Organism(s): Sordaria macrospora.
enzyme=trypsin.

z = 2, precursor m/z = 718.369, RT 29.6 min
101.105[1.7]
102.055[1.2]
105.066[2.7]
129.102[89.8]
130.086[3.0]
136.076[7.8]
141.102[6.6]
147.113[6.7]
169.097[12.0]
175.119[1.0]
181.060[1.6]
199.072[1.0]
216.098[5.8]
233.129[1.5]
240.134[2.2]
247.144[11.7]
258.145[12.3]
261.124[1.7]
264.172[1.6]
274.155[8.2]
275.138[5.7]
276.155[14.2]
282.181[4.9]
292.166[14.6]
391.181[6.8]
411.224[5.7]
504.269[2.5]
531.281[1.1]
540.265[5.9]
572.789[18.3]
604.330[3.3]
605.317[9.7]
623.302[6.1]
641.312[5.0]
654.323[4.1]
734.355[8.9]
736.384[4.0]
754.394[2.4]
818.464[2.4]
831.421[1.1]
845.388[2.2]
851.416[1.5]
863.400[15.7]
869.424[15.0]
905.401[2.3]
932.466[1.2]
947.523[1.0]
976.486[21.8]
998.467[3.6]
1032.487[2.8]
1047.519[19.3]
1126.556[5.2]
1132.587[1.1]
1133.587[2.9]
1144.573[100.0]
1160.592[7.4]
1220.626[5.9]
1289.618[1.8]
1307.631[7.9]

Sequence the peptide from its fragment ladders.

The precursor's neutral mass is 1434.723 Da, given m/z 718.369 and charge 2+.

y series | from C-terminus | start H2O + H+ (19.018):
y1 147.113: +128.095 = K
y2 276.155: +129.042 = E
y3 391.181: +115.026 = D
y4 504.269: +113.088 = L/I
y5 605.317: +101.048 = T
y6 734.355: +129.038 = E
y7 863.400: +129.045 = E
y8 976.486: +113.086 = L/I
y9 1047.519: +71.033 = A
y10 1144.573: +97.054 = P
y11 1307.631: +163.058 = Y
The whole peptide (MH+) lies 128.10 above the last y ion, matching K

b ladder from the N-terminus, baseline proton = 1.007:
b2 292.166: +291.159 = maybe K + Y; order not shown
b(n) 831.421: +539.255 = an unread stretch
b(n) 932.466: +101.045 = T
b(n) 1160.592: +228.126 = maybe D + L/I, or E + V; order not shown
b(n) 1289.618: +129.026 = E
Last b ion to MH+ minus water: 128.10 = K

The spectrum is assigned to KYPALEETIDEK, calculated mass 1434.724 Da. The steps do not tell L from I, so the letters chosen there are not shown by the ladders.

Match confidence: high
Annotated peaks:
m/z 102.055: imm. E
m/z 129.102: y1-18
m/z 130.086: y1-17
m/z 136.076: imm. Y
m/z 141.102: internal PA-28
m/z 147.113: y1
m/z 169.097: internal PA
m/z 233.129: internal YP-28
m/z 258.145: y2-18
m/z 261.124: internal YP
m/z 264.172: a2
m/z 274.155: b2-18
m/z 275.138: b2-17
m/z 276.155: y2
m/z 282.181: internal PAL
m/z 292.166: b2
m/z 391.181: y3
m/z 411.224: internal PALE
m/z 504.269: y4
m/z 540.265: internal PALEE
m/z 572.789: y10^2
m/z 605.317: y5
m/z 641.312: internal PALEET
m/z 654.323: y11^2
m/z 734.355: y6
m/z 831.421: b7
m/z 845.388: y7-18
m/z 863.400: y7
m/z 932.466: b8
m/z 976.486: y8
m/z 1047.519: y9
m/z 1126.556: y10-18
m/z 1132.587: a10
m/z 1144.573: y10
m/z 1160.592: b10
m/z 1289.618: b11
m/z 1307.631: y11